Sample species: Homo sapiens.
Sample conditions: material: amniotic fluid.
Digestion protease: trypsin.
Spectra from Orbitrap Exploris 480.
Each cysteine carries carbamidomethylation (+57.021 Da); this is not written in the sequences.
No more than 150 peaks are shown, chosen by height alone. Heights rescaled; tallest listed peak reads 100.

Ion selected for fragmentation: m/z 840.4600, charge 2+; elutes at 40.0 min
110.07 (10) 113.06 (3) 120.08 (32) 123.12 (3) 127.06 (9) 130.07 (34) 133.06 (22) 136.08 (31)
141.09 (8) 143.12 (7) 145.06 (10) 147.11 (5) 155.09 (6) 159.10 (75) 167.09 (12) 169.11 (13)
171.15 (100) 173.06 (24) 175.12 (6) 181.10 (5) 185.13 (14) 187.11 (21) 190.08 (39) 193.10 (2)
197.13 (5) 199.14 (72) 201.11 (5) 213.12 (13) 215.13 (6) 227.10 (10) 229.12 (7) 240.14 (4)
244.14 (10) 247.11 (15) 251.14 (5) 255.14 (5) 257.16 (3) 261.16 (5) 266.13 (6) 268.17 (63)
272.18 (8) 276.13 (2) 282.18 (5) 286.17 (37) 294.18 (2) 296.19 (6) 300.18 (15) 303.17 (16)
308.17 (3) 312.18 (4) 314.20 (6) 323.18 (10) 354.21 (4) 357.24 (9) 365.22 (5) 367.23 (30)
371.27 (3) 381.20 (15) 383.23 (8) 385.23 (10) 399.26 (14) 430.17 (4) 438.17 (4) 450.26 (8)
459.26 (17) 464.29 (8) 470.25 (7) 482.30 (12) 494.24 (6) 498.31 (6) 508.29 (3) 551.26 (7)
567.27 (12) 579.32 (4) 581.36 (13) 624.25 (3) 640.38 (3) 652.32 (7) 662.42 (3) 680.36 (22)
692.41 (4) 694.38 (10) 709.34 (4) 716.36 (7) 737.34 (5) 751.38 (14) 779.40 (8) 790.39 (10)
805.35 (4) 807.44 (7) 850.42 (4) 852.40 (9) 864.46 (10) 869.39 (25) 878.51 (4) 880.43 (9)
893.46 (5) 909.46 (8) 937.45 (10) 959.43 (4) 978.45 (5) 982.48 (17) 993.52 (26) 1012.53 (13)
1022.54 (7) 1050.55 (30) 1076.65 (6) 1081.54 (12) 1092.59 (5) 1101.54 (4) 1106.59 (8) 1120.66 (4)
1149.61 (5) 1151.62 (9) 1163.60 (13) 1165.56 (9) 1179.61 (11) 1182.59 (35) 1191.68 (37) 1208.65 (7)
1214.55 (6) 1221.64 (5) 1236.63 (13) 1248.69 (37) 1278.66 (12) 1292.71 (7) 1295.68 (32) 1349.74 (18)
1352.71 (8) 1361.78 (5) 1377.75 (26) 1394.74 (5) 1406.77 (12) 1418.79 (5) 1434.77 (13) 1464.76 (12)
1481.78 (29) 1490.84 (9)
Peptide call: VVSVLTVLHQDWLNG (very high)
Error: +0.7 ppm; Explained intensity: 27%; Measured neutral mass: 1678.905 Da; Order taken from the database: H9-Q10, N14-G15
Fragment assignments:
ion	m/z
imm. H	110.07
y2	190.08
b3-H2O	268.17
b3	286.17
y3	303.17
b4-H2O	367.23
internal QDW	430.17
internal LHQD	494.24
b6-H2O	581.36
y7	869.39
y8	982.48
b10	1076.65
y9	1081.54
y10-NH3	1165.56
y10	1182.59
b11	1191.68
y11-NH3	1278.66
y11	1295.68
b12	1377.75
y12	1394.74
y13-NH3	1464.76
y13	1481.78
b13	1490.84